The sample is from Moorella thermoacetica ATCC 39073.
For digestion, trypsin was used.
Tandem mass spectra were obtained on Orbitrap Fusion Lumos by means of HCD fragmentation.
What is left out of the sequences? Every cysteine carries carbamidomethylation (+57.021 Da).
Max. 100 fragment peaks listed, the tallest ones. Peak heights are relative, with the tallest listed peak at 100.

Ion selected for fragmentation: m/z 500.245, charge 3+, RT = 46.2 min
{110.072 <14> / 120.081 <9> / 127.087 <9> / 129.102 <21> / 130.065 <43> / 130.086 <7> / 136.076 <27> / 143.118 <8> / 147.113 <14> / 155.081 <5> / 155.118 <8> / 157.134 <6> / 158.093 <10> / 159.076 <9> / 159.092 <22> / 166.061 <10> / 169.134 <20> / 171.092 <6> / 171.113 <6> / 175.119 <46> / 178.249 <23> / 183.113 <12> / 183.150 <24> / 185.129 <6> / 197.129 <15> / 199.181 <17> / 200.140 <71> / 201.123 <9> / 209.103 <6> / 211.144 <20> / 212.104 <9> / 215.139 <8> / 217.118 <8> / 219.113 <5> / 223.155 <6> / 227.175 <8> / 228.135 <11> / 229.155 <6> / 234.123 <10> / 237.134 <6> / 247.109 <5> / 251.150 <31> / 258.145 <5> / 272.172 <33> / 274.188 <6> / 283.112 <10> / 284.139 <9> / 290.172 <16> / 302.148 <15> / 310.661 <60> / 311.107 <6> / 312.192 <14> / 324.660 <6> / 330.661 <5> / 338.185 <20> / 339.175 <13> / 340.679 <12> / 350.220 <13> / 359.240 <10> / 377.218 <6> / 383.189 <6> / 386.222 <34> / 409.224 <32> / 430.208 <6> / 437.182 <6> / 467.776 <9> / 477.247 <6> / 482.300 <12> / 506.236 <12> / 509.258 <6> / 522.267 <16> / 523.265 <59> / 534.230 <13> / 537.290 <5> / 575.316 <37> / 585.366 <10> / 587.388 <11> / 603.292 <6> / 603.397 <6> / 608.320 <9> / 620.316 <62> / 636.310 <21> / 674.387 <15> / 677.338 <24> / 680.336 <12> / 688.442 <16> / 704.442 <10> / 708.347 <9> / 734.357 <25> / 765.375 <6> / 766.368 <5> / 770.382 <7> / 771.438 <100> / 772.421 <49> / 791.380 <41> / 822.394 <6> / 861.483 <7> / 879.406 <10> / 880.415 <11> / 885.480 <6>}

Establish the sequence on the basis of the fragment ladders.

For the precursor at m/z 500.245 in charge state 3+, the neutral mass is 1497.713 Da.

y series, read from the C-terminus, starting from water plus a proton (19.018):
y1 175.119: +156.101 = R
y2 338.185: +163.066 = Y
y3 409.224: +71.039 = A
y4 523.265: +114.041 = N
y5 620.316: +97.051 = P
y6 677.338: +57.022 = G
y7 734.357: +57.019 = G
y8 791.380: +57.023 = G
MH+ minus the last y ion: 707.34 = an open gap

With a proton (1.007) as the starting point, the b ladder from the N-terminus reads:
b2 251.150: +250.143 = perhaps H + L/I (order unknown)
b3 350.220: +99.070 = V
b5 522.267: +172.047 = perhaps D + G (order unknown)
b6 708.347: +186.080 = W
b7 765.375: +57.028 = G
b8 822.394: +57.019 = G
b9 879.406: +57.012 = G

What the steps support is {250.143}V{172.047}WGGGPNAYR; they leave the rest open.

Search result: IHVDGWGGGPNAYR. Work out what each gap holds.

250.143 = IH (calculated 250.143)
172.047 = DG (calculated 172.048)
Peptide mass: 1497.711 Da (calculated).

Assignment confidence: almost certain, 99%
Identified fragments: y5+ 620.316, y5++ 310.661, y4+ 523.265, y1+ 175.119, y8+ 791.380, y3+ 409.224, b2+ 251.150, immonium Y 136.076, y7+ 734.357, y6+ 677.338, immonium W 159.092, y2+ 338.185, b5+ 522.267, y5-NH3++ 302.148, immonium H 110.072, y6++ 339.175, b3+ 350.220, y4-NH3+ 506.236, b9+ 13C 880.415, b9+ 879.406, y1-NH3+ 158.093, internal GGP 212.104, b6+ 708.347, b7++ 383.189, y5-NH3+ 603.292, b8+ 822.394, b7+ 765.375, a2+ 223.155, y6-NH3++ 330.661
Apparently also in the isolation window: NLPVTDALR (2+), giving b2+ 228.135, y3+ 359.240, y5+ 575.316, y6+ 674.387, y7+ 771.438